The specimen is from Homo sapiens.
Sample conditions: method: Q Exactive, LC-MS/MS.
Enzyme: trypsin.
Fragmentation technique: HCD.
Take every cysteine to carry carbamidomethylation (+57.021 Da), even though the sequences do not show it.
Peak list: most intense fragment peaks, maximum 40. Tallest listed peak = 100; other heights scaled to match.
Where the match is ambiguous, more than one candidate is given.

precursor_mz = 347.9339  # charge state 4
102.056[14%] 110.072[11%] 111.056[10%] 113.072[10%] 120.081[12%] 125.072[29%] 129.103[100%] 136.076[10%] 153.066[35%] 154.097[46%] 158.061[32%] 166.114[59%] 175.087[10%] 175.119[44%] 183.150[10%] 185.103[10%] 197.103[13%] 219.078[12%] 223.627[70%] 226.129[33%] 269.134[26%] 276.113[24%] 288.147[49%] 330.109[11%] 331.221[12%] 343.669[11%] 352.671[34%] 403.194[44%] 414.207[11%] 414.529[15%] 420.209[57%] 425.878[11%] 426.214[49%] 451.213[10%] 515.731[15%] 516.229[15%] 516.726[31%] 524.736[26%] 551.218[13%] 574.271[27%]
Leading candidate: IKVENTEEN[Deamidated]RR - confident, 99%
PTMs: deamidation on N9
Formula: C56H97N19O22
Mass error: +0.7 ppm
Intensity explained: 44%
Protein: Fructose-bisphosphate aldolase B (ALDOB, P05062)
Position in protein: 47-57
Species: Homo sapiens
Observed mass: 1387.706 Da
Residues whose order the peaks leave open: E4-N5
Explained peaks:
E immonium 102.056
y2++ 166.114
y1 175.119
y3++ 223.627
y6+++ 269.134
y4++ 288.147
y2 331.221
y5-H2O++ 343.669
y5++ 352.671
y6++ 403.194
y10+++ 425.878
y7-H2O++ 451.213
y8-H2O++ 515.731
y8-NH3++ 516.229
y8++ 524.736
y9++ 574.271